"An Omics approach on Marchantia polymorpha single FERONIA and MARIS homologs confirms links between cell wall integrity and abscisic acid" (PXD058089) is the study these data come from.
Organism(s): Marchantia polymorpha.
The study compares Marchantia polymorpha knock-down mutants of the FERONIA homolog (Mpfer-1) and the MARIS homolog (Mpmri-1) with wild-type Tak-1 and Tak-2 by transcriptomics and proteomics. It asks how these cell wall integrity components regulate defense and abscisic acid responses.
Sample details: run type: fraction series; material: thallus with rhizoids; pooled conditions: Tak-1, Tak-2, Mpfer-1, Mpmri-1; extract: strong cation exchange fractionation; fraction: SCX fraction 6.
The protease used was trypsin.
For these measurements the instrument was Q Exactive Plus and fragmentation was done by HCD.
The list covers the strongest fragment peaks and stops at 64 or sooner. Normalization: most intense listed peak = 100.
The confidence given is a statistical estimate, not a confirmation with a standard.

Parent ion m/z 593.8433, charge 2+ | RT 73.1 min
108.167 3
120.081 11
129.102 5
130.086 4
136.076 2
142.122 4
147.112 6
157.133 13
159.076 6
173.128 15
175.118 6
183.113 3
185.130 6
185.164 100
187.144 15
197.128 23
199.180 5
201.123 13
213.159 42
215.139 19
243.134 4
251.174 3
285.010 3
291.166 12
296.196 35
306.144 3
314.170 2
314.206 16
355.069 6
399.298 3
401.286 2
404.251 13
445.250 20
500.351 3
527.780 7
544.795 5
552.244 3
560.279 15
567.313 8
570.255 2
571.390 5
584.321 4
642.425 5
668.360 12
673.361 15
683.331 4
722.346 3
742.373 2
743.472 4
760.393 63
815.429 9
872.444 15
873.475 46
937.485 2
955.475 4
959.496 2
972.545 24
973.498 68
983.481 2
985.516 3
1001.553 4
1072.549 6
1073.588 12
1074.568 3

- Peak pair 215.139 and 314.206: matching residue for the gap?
  Observed difference: 99.067. Matching residue: valine (V). Residue mass: 99.068.

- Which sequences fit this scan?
  ITVLSIDGGGVR, probability 99%

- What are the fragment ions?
  175.12 = y1, 187.14 = a2, 197.13 = b2-H2O, 215.14 = b2, 296.20 = b3-H2O, 314.21 = b3, 445.25 = y5, 560.28 = y6, 673.36 = y7, 760.39 = y8, 873.48 = y9, 972.55 = y10, 1073.59 = y11

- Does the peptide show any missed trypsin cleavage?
  None were missed.

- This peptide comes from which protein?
  Patatin (AXG93_3943s1250, A0A176WD98), residues 22 to 33.